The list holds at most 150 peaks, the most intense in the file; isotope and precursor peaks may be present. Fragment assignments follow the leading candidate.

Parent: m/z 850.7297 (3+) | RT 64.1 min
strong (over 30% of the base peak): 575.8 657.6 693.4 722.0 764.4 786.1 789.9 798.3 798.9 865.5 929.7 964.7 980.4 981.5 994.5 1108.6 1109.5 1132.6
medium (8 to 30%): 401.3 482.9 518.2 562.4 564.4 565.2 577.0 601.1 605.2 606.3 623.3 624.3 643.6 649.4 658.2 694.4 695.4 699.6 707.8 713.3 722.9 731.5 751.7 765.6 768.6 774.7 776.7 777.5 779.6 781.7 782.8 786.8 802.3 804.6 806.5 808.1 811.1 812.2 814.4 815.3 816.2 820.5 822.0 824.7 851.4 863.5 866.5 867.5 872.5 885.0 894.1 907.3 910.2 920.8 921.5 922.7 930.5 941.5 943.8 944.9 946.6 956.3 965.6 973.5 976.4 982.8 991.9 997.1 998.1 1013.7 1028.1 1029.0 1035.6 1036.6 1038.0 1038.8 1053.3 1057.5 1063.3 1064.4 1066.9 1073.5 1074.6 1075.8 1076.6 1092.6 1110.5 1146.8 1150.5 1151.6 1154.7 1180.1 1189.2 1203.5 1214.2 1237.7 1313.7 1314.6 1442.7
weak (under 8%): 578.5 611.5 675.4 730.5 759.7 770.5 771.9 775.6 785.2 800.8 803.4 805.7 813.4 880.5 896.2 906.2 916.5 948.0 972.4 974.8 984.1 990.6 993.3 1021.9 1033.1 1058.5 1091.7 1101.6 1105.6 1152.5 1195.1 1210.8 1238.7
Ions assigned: no assignments
Likeliest peptide: not identified

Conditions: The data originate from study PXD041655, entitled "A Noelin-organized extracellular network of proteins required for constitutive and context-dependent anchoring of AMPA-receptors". Species in the dataset: Mus musculus and Rattus norvegicus. The study asks how secreted Noelin (olfactomedin) proteins organize an extracellular network that anchors AMPA-type glutamate receptors. Solubilized brain membrane fractions from wild-type and Noelin knockout mice were affinity-purified with antibodies against Noelin-1, a His tag or the AMPA receptor subunits GluA1-4, and the co-purified proteins were identified by mass spectrometry. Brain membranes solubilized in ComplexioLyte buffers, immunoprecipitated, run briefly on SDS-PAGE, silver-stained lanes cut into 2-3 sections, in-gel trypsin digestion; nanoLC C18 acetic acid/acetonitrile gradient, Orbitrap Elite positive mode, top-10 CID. Recorded for this sample: method: Orbitrap Elite, nanoLC-MS/MS, CID top-10, positive; genotype: wild type; treatment: affinity purification with anti-GluA1-4 antibody mix. The sample was digested using trypsin. For these spectra the fragmentation method was CID. Low-resolution MS/MS; allow 0.5 m/z on fragment masses.